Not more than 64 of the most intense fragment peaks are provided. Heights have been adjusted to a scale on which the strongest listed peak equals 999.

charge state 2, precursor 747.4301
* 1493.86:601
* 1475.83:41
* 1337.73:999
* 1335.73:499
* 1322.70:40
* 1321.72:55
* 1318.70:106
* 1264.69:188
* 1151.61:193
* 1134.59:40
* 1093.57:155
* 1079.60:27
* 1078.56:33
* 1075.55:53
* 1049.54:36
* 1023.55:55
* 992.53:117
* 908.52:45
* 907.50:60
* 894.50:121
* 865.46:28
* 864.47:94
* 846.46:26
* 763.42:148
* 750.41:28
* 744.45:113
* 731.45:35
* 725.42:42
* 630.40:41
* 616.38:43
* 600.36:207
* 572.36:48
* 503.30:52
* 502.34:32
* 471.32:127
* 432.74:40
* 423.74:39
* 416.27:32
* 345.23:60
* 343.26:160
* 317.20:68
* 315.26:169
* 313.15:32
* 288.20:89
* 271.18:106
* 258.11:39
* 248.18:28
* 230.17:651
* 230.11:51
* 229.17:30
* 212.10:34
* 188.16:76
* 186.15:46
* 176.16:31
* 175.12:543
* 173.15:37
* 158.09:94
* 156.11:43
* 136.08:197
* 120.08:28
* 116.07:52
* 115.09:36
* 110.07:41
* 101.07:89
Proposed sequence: (+229.16)-LQEYTQTILR
ID confidence: 99%
Formula: C64[13C]4H113N16[15N]O20
Theoretical neutral mass: 1492.8452 Da
Matched intensity: 55%
Bond coverage: 9 of 9
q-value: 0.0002
Protein's organism: Mus musculus
Fragment matches:
* 1493.86:601 [parent]
* 1475.83:41 [?]
* 1337.73:999 [?]
* 1335.73:499 [?]
* 1322.70:40 [?]
* 1321.72:55 [?]
* 1318.70:106 [?]
* 1264.69:188 [?]
* 1151.61:193 [y9]
* 1134.59:40 [y9-NH3]
* 1093.57:155 [b7]
* 1079.60:27 [?]
* 1078.56:33 [?]
* 1075.55:53 [?]
* 1049.54:36 [?]
* 1023.55:55 [y8]
* 992.53:117 [b6]
* 908.52:45 [?]
* 907.50:60 [?]
* 894.50:121 [y7]
* 865.46:28 [?]
* 864.47:94 [b5]
* 846.46:26 [b5-H2O]
* 763.42:148 [b4]
* 750.41:28 [?]
* 744.45:113 [?]
* 731.45:35 [y6]
* 725.42:42 [?]
* 630.40:41 [y5]
* 616.38:43 [?]
* 600.36:207 [b3]
* 572.36:48 [a3]
* 503.30:52 [?]
* 502.34:32 [y4]
* 471.32:127 [b2]
* 432.74:40 [?]
* 423.74:39 [?]
* 416.27:32 [?]
* 345.23:60 [?]
* 343.26:160 [b1]
* 317.20:68 [?]
* 315.26:169 [a1]
* 313.15:32 [?]
* 288.20:89 [y2]
* 271.18:106 [y2-NH3]
* 258.11:39 [?]
* 248.18:28 [?]
* 230.17:651 [cleaved tag]
* 230.11:51 [?]
* 229.17:30 [?]
* 212.10:34 [?]
* 188.16:76 [?]
* 186.15:46 [?]
* 176.16:31 [?]
* 175.12:543 [y1]
* 173.15:37 [?]
* 158.09:94 [y1-NH3]
* 156.11:43 [?]
* 136.08:197 [imm. Y]
* 120.08:28 [?]
* 116.07:52 [?]
* 115.09:36 [?]
* 110.07:41 [?]
* 101.07:89 [imm. Q]

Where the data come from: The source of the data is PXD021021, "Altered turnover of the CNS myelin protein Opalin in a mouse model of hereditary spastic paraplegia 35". The specimen is from Mus musculus. Experimental condition: material: brain myelin; mixed conditions: wild type and FA2H knockout at 6, 13 and 17 months. Enzyme used for proteolysis: trypsin. The peptides were measured on LTQ Orbitrap Velos. Fragment m/z values are singly charged equivalents where a charge could be assigned, and as recorded otherwise.